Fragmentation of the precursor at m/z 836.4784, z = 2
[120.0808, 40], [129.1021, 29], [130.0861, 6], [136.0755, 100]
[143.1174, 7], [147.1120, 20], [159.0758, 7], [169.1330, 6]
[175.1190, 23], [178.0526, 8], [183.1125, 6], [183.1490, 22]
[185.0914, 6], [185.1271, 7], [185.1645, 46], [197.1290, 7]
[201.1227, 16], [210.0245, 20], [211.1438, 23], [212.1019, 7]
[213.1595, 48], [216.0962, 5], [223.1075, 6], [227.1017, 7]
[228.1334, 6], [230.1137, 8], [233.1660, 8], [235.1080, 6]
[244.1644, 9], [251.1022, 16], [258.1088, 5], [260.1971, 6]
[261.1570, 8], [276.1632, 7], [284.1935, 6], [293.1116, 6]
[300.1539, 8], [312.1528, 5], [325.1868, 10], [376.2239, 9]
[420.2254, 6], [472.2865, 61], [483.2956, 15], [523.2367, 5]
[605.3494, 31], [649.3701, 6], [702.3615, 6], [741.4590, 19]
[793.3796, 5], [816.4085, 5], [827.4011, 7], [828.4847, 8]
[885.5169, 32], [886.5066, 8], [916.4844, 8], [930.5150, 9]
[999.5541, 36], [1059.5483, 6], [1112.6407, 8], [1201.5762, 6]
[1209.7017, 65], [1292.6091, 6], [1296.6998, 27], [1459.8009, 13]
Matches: {"LVYSPLNGSGLVPVTR": "99%"}
Mods: none
Elemental formula: C76H126N20O22
Precursor mass error: +4.0 ppm
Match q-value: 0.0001
Neutral mass: 1670.942 Da
Order not fixed by the main ion series: L1-V2, G10-V12, P13-V14
Interpreted peaks: {"Imm-Y": 136.08, "internal-VP-28": 169.13, "y1": 175.12, "internal-VT-18": 183.11, "internal-PL-28": 183.15, "internal-SP": 185.09, "a2": 185.16, "internal-VP": 197.13, "internal-VT": 201.12, "internal-PL": 211.14, "b2": 213.16, "internal-YS-28": 223.11, "internal-LN": 228.13, "internal-YS": 251.10, "y2": 276.16, "internal-PLN": 325.19, "b3": 376.22, "y4": 472.29, "y12(2+)": 605.35, "y7": 741.46, "y8": 828.48, "y9": 885.52, "y10": 999.55, "y11": 1112.64, "y12": 1209.70, "y14": 1459.80}

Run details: Proteolytic enzyme: trypsin. Measurements were performed with Q Exactive HF as the instrument.